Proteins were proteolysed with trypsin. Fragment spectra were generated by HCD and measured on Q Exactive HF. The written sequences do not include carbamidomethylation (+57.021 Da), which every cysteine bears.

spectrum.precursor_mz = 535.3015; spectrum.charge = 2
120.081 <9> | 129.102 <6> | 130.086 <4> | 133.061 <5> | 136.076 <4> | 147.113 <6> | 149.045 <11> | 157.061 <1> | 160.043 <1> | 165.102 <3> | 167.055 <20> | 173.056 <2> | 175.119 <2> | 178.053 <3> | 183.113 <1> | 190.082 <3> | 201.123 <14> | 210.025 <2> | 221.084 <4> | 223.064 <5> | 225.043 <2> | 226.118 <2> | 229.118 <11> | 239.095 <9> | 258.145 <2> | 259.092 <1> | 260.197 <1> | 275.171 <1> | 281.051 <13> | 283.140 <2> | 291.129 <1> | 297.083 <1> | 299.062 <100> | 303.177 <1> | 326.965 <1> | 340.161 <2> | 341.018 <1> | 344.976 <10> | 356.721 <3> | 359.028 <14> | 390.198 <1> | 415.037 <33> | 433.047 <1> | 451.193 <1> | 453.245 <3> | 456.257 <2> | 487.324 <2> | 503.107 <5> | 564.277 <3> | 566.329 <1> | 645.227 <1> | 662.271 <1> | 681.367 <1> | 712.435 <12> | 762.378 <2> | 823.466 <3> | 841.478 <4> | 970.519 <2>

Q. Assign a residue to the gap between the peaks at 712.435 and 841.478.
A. The distance between the peaks is 129.043, which fits the residue mass of glutamate (E), 129.043.

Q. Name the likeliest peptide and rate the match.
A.
* VEEPQNLIK (prob. 99%)

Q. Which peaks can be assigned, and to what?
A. 147.113 y1; 260.197 y2; 487.324 y4; 712.435 y6; 356.721 y6++; 841.478 y7; 970.519 y8; 229.118 b2; 129.102 y1-H2O; 130.086 y1-NH3; 823.466 y7-H2O; 201.123 a2

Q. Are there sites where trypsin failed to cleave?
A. Zero.

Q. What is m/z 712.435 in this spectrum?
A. Assignment for m/z 712.435: y6, i.e. the last 6 residues (PQNLIK), charge 1+.

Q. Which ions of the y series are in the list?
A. y1, y2, y4, y6, y7 and y8.